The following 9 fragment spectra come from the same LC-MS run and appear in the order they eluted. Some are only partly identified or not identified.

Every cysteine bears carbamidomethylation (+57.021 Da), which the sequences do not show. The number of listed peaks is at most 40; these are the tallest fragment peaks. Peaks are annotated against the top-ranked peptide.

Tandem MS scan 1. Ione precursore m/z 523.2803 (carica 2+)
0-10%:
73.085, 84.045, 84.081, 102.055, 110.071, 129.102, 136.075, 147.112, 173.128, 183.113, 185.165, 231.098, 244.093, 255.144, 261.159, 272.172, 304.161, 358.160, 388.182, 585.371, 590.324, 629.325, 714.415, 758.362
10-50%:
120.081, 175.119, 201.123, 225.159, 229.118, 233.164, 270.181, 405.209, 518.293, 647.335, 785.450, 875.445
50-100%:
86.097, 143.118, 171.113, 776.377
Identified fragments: 84.045 [imm. E-H2O], 86.097 [imm. L/I], 102.055 [imm. E], 143.118 [a2], 171.113 [b2], 175.119 [y1], 201.123 [VQ(+0.98)-CO internal], 229.118 [VQ(+0.98) internal], 231.098 [TE internal], 270.181 [b3], 304.161 [y2], 358.160 [VQ(+0.98)E internal], 388.182 [y3-NH3], 405.209 [y3], 518.293 [y4], 629.325 [y5-H2O], 647.335 [y5], 758.362 [y6-H2O], 776.377 [y6], 875.445 [y7]
Candidate: GLVQ(+0.98)ELTER (prob. 99%)
Explained intensity: 74%; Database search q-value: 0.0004

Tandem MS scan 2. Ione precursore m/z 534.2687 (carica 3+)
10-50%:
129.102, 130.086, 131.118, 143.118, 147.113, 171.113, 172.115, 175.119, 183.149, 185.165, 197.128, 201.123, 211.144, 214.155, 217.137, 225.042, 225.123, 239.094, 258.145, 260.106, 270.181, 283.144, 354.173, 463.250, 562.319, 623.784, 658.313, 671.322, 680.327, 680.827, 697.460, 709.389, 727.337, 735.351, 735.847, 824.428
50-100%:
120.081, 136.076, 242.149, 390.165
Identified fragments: 120.081 [imm. F], 129.102 [y1-H2O], 130.086 [y1-NH3], 147.113 [y1], 214.155 [a2], 225.123 [b2-NH3], 242.149 [b2], 270.181 [LVG internal], 463.250 [y4], 562.319 [y5], 623.784 [y11^2+], 671.322 [y12-H2O^2+], 680.327 [y12^2+], 680.827 [y12^2+ iso1], 709.389 [y6], 735.351 [y13-H2O^2+], 735.847 [y13-NH3^2+]
Candidate: IQLVGDDLFVTNTK with a calcium ion in place of two protons (+37.947 Da) (unlocalised) (prob. 40%)

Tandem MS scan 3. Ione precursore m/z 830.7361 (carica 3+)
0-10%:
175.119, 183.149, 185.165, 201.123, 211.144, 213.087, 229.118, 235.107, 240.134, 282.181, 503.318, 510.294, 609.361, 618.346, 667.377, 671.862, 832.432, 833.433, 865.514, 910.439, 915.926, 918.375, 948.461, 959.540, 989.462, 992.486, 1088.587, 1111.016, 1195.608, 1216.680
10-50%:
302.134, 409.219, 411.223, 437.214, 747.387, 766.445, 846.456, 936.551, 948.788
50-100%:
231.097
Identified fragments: 183.149 [PL-CO internal], 201.123 [VT internal], 211.144 [PL internal], 213.087 [y2-H2O], 229.118 [EV internal], 231.097 [y2], 235.107 [AY internal], 240.134 [b3-NH3], 282.181 [PLA internal], 302.134 [y3], 409.219 [HVTA internal], 411.223 [PLAE internal], 510.294 [PLAEV internal], 609.361 [PLAEVV internal], 667.377 [b7], 766.445 [b8], 865.514 [b9], 936.551 [b10]
Candidate: GAKPLAEVVAYAATCDAYHVTAPD (prob. 90%)
Explained intensity: 61%; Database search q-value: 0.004

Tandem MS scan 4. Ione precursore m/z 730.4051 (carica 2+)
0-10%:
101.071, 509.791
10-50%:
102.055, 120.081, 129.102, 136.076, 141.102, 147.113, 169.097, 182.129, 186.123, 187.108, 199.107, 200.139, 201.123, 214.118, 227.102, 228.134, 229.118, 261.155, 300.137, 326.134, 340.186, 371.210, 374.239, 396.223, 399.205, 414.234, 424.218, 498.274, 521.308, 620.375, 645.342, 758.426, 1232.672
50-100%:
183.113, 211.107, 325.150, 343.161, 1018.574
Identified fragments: 101.071 [a1], 120.081 [imm. F], 129.102 [y1-H2O], 141.102 [PA-CO internal], 147.113 [y1], 169.097 [PA internal], 200.139 [a2], 211.107 [b2-NH3], 228.134 [b2], 261.155 [y2], 300.137 [PAM internal], 325.150 [b3-H2O], 326.134 [b3-NH3], 343.161 [b3], 374.239 [y3], 399.205 [VPAM internal], 424.218 [b4-H2O], 498.274 [PAMVV internal], 509.791 [y9^2+], 521.308 [y4], 620.375 [y5], 645.342 [PAMVVF internal], 1018.574 [y9], 1232.672 [y11]
Candidate: QVN(+0.98)VPAMVVFINK (prob. 55%) / Q(+0.98)VNVPAMVVFINK (prob. 40%)
The fragments leave the site open.

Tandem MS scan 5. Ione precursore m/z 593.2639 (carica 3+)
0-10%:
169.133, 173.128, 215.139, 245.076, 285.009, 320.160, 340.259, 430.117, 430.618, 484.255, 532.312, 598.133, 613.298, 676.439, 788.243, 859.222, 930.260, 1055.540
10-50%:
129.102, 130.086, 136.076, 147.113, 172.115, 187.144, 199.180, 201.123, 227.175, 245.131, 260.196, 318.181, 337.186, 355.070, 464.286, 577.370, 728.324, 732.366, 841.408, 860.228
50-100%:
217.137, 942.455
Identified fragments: 129.102 [y1-H2O], 130.086 [y1-NH3], 136.076 [imm. Y], 147.113 [y1], 260.196 [y2], 318.181 [IGF internal], 430.117 [b6^2+], 464.286 [y4], 577.370 [y5], 676.439 [y6], 859.222 [b6], 930.260 [b7]
Candidate: HQYDFDAATVIGFLK plus an iron(III) ion in place of three protons (+52.911 Da), site not determined (prob. 90%)

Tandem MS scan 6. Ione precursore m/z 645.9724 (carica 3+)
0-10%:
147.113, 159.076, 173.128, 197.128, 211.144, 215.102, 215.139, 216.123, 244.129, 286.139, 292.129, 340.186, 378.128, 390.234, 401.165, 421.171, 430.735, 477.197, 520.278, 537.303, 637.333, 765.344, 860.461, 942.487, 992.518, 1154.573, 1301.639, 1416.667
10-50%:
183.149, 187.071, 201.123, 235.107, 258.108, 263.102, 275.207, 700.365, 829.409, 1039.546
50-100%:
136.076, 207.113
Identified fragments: 136.076 [imm. Y], 147.113 [y1], 159.076 [GE-CO internal], 183.149 [PL-CO internal], 187.071 [GE internal], 207.113 [a2], 211.144 [PL internal], 215.102 [VD internal], 235.107 [b2], 244.129 [DK internal], 258.108 [AGE internal], 263.102 [DF internal], 275.207 [y2], 286.139 [GEV internal], 292.129 [b3], 340.186 [PLQ(+0.98) internal], 378.128 [DFD internal], 390.234 [y3], 401.165 [GEVD internal], 421.171 [b4], 477.197 [VDFD internal], 520.278 [y8^2+], 537.303 [y4], 700.365 [y5], 765.344 [PLQ(+0.98)YFD internal], 829.409 [y6], 942.487 [y7], 1039.546 [y8], 1154.573 [y9], 1301.639 [y10], 1416.667 [y11]
Candidate: YAGEVDFDPLQ(+0.98)YFDKK (prob. 99%)
Explained intensity: 88%; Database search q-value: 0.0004

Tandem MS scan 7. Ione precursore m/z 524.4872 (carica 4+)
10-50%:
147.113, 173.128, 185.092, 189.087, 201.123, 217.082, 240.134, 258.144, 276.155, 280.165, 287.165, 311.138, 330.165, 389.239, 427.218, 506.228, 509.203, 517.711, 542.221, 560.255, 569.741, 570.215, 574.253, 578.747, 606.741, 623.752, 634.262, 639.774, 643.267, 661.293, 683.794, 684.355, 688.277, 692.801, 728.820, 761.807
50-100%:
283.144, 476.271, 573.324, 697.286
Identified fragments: 147.113 [y1], 173.128 [SL-CO internal], 185.092 [PS internal], 189.087 [SE-CO internal], 201.123 [SL internal], 217.082 [SE internal], 258.144 [y2-H2O], 276.155 [y2], 283.144 [a2], 287.165 [y5^2+], 311.138 [b2], 330.165 [SEL internal], 389.239 [y3], 427.218 [EPSL internal], 476.271 [y4], 509.203 [b4-H2O], 573.324 [y5], 634.262 [y11-H2O^2+], 643.267 [y11^2+], 683.794 [y12-H2O^2+], 684.355 [y6-H2O], 692.801 [y12^2+]
Candidate: FYSELAVEGLMDEPSLEK + a calcium ion in place of two protons (+37.947 Da) (site open) (prob. 40%)

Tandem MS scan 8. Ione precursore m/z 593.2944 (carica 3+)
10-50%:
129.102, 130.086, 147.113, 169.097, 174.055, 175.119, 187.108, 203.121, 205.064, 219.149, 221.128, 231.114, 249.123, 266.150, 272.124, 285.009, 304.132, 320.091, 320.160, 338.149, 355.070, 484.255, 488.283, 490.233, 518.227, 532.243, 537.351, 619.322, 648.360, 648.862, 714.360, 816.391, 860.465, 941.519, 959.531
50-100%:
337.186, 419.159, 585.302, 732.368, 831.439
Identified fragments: 129.102 [y1-H2O], 130.086 [y1-NH3], 147.113 [y1], 169.097 [y2^2+], 187.108 [a2], 203.121 [MV-CO internal], 205.064 [GM(+15.99) internal], 221.128 [FT-CO internal], 231.114 [MV internal], 249.123 [FT internal], 272.124 [b3], 304.132 [GM(+15.99)V internal], 320.091 [DGM(+15.99) internal], 320.160 [y2-NH3], 337.186 [y2], 338.149 [FW(+3.99) internal], 419.159 [b4], 484.255 [y3], 490.233 [a5], 518.227 [b5], 585.302 [y4], 714.360 [y5-H2O], 732.368 [y5], 816.391 [b9], 831.439 [y6]
Candidate: VDGM(+15.99)VIGGAMVFTFW(+3.99)K (prob. 90%)
Explained intensity: 71%; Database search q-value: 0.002

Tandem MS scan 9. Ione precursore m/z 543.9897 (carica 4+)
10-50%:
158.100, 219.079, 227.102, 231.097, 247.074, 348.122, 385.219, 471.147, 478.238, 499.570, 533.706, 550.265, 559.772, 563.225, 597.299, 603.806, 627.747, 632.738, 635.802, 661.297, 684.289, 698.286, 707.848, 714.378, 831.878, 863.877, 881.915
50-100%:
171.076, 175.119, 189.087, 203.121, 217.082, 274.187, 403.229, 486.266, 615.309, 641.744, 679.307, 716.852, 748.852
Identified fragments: -
Candidate: unassigned

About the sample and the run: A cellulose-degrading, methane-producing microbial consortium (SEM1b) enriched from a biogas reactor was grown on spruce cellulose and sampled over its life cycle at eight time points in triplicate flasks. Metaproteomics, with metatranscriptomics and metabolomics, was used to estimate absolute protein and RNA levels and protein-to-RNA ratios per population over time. Recorded for this sample: organism: SEM1b microbial consortium (Ruminiclostridium thermocellum, Coprothermobacter proteolyticus, Methanothermobacter thermautotrophicus and others); material: cells from culture; medium: spruce cellulose medium; time: 13 h. Proteolysis: trypsin. MS instrument: Q Exactive | fragmentation: HCD.